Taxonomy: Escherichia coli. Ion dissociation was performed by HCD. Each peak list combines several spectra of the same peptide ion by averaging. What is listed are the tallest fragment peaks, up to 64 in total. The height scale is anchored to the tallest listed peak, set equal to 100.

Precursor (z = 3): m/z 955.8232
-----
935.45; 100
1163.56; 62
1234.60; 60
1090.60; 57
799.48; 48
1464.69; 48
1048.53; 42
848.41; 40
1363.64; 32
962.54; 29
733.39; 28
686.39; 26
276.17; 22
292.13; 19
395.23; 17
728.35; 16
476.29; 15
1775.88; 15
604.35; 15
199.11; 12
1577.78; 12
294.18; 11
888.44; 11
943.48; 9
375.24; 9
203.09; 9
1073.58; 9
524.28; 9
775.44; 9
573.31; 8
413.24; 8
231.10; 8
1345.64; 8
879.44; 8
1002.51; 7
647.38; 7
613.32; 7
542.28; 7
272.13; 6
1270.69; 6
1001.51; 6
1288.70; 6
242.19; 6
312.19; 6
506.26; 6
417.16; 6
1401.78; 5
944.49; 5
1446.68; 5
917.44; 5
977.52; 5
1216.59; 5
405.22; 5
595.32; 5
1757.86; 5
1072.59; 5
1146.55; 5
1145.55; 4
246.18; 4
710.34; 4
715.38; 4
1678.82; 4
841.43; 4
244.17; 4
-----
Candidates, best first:
1. AMLKELIYQPTLTEADLSDEQTVTR | confident, 99%
Molecular formula: C124H205N31O44S; Monoisotopic mass: 2864.4477 Da; Bonds covered: 20 of 24; Source protein: DNA gyrase subunit B (gyrB, P0AES6); Protein's organism: Escherichia coli
Assignments:
-----
935.45; 100 <y8+>
1163.56; 62 <y10+>
1234.60; 60 <y11+>
1090.60; 57 <b9+>
799.48; 48 <b7+>
1464.69; 48 <y13+>
1048.53; 42 <y9+>
848.41; 40 <y7+>
1363.64; 32 <y12+>
962.54; 29 <b8+>
733.39; 28 <y6+>
686.39; 26 <b6+>
276.17; 22 <y2+>
292.13; 19 <internal YQ>
395.23; 17 <unassigned>
728.35; 16 <unassigned>
476.29; 15 <y4+>
1775.88; 15 <y16+>
604.35; 15 <y5+>
199.11; 12 <internal PT>
1577.78; 12 <y14+>
294.18; 11 <internal PTL-H2O>
888.44; 11 <y16++>
943.48; 9 <unassigned>
375.24; 9 <y3+>
203.09; 9 <b2+>
1073.58; 9 <b9-NH3+>
524.28; 9 <unassigned>
775.44; 9 <unassigned>
573.31; 8 <b5+>
413.24; 8 <internal PTLT>
231.10; 8 <internal TE>
1345.64; 8 <unassigned>
879.44; 8 <y16-H2O++>
1002.51; 7 <unassigned>
647.38; 7 <unassigned>
613.32; 7 <internal PTLTEA>
542.28; 7 <internal PTLTE>
272.13; 6 <unassigned>
1270.69; 6 <b11-H2O+>
1001.51; 6 <unassigned>
1288.70; 6 <b11+>
242.19; 6 <internal LK>
312.19; 6 <internal PTL>
506.26; 6 <unassigned>
417.16; 6 <internal TEAD>
1401.78; 5 <b12+>
944.49; 5 <unassigned>
1446.68; 5 <y13-H2O+>
917.44; 5 <y8-H2O+>
977.52; 5 <unassigned>
1216.59; 5 <y11-H2O+>
405.22; 5 <internal IYQ>
595.32; 5 <unassigned>
1757.86; 5 <y16-H2O+>
1072.59; 5 <b9-H2O+>
1146.55; 5 <y10-H2O+ isotope>
1145.55; 4 <y10-H2O+>
246.18; 4 <unassigned>
710.34; 4 <unassigned>
715.38; 4 <y6-H2O+>
1678.82; 4 <y15+>
841.43; 4 <unassigned>
244.17; 4 <unassigned>
-----